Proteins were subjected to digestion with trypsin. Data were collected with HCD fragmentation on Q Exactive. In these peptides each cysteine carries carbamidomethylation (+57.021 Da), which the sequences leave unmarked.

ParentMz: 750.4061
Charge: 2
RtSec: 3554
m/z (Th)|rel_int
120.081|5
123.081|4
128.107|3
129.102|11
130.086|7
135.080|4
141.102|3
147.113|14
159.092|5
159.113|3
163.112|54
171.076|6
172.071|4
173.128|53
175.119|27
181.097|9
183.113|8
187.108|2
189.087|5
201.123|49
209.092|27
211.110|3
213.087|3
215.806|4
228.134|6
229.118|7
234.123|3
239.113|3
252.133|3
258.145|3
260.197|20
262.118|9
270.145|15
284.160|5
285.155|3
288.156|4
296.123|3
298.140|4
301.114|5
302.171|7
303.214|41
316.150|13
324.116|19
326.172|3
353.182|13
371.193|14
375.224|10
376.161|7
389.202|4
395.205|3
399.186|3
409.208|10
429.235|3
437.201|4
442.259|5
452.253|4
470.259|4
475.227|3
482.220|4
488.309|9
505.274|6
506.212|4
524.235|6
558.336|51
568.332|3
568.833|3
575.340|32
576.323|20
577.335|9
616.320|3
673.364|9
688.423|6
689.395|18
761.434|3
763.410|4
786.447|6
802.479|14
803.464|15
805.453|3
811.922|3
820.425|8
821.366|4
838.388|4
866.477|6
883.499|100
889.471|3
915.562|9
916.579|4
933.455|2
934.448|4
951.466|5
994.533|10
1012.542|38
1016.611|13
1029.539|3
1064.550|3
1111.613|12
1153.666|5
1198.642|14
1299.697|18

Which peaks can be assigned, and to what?
int(SV-CO) (159.113) | int(TS-H2O) (171.076) | int(GN) (172.071) | a2+ (173.128) | y1+ (175.119) | b2-H2O+ (183.113) | int(SV) (187.108) | int(TS) (189.087) | b2+ (201.123) | int(VE-H2O) (211.110) | int(NL) (228.134) | int(VE) (229.118) | int(VTS-H2O) (270.145) | b3-H2O+ (284.160) | int(GNL) (285.155) | int(VTS) (288.156) | int(SVE-H2O) (298.140) | b3+ (302.171) | int(SVE) (316.150) | int(VEP) (326.172) | b4-H2O+ (371.193) | b4+ (389.202) | b5-H2O+ (470.259) | y5+ (558.336) | y6+ (673.364) | y7+ (786.447) | y8-NH3+ (866.477) | y8+ (883.499) | y9-H2O+ (994.533) | y9+ (1012.542) | y10+ (1111.613) | y11+ (1198.642) | y12+ (1299.697)

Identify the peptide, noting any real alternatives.
TVTSVEPLN(+0.98)GNLVR
Match probability: 99%

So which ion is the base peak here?
The peak at m/z 883.499 is y8+: the last 8 residues (PLNGNLVR), charge 1+.